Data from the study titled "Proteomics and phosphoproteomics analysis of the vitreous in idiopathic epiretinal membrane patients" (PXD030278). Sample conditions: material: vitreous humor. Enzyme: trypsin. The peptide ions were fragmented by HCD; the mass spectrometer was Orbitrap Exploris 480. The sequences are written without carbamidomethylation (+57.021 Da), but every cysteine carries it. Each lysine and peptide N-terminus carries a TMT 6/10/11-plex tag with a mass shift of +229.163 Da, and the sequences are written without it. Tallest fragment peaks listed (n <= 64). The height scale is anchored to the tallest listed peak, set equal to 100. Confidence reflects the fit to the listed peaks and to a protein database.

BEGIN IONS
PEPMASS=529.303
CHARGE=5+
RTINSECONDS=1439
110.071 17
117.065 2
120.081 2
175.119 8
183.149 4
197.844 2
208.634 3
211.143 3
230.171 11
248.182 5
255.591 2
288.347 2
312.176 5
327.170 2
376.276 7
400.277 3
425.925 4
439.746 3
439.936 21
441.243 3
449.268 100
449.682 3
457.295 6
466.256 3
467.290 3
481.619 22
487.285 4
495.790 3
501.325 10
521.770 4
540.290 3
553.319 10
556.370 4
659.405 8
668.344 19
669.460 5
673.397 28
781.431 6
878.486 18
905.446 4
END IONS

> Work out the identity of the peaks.
y1 +R at 175.119, y2 +H at 312.176, y4 +LQ at 553.319, y5 +D at 668.344, y6 +L at 781.431, y7 +P at 878.486, y7++ at 439.746, b2 +NL at 457.295, b3 +V at 556.370, b4 +L at 669.460, b11++ at 673.397, b11+++ at 449.268, b12+++ +P at 481.619, int(PL-CO) at 183.149, int(PL) at 211.143, H immonium at 110.071, intact tag at 230.171

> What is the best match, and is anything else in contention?
1. NLVLHSARPGAPPPQPLDLQHR, 0.99